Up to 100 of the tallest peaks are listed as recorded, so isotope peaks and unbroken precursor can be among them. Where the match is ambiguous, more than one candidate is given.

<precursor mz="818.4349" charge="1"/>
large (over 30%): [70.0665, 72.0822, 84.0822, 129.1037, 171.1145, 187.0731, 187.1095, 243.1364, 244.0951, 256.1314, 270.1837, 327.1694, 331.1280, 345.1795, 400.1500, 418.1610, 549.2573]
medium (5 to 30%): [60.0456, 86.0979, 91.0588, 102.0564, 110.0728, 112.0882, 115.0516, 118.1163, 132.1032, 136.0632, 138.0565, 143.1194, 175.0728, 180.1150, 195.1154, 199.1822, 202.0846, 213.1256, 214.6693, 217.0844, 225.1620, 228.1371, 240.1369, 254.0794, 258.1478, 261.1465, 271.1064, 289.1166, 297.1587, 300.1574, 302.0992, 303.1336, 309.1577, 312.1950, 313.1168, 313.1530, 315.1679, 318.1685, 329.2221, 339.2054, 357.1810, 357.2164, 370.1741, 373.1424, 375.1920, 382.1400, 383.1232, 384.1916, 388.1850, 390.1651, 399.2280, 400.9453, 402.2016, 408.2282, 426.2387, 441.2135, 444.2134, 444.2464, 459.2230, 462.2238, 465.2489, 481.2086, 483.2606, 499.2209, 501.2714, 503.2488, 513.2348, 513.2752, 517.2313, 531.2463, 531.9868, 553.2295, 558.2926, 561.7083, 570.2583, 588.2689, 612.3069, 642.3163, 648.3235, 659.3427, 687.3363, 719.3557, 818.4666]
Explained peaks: [(132.1032, "y1"), (261.1465, "y2"), (318.1685, "y3"), (375.1920, "y4"), (462.2238, "y5"), (549.2573, "y6"), (648.3235, "y7"), (171.1145, "b2"), (270.1837, "b3"), (357.2164, "b4"), (444.2464, "b5"), (501.2714, "b6"), (558.2926, "b7"), (687.3363, "b8"), (243.1364, "y2-H2O"), (300.1574, "y3-H2O"), (357.1810, "y4-H2O"), (444.2134, "y5-H2O"), (531.2463, "y6-H2O"), (339.2054, "b4-H2O"), (426.2387, "b5-H2O"), (483.2606, "b6-H2O"), (143.1194, "a2"), (329.2221, "a4"), (659.3427, "a8"), (202.0846, "int SGG"), (240.1369, "int AVS-H2O"), (244.0951, "int GGE"), (258.1478, "int AVS"), (289.1166, "int SSGG"), (331.1280, "int SGGE"), (345.1795, "int AVSS"), (60.0456, "immonium S"), (72.0822, "immonium V"), (86.0979, "immonium L/I"), (102.0564, "immonium E")]
Assignment: VAVSSGGEL
Chance of being right: 99%
Also possible: n/a
PTMs: none
Chemical formula: C34H59N9O14
Theoretical neutral mass: 817.4181 Da
Precursor mass error: +11.6 ppm
Explained intensity: 45%
Bonds covered: 7 of 8
Protein's organism: Homo sapiens
Residues whose order the peaks leave open: V1-A2

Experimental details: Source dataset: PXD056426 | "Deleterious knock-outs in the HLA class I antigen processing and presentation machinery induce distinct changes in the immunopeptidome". The material is from Homo sapiens. HLA-I complexes immunoprecipitated with cross-linked W6/32 antibody from 10^8 cells, C18 desalting, iRT spike-in; Easy-nLC 1200 with 450 mm C18 column, 120 min gradient, Q Exactive HF-X, DDA Top20 and DIA. Sample conditions: strain: HAP1; material: cultured cells; extract: HLA class I immunopeptides (W6/32 immunoprecipitation). Protease: none. Spectra were acquired by HCD fragmentation.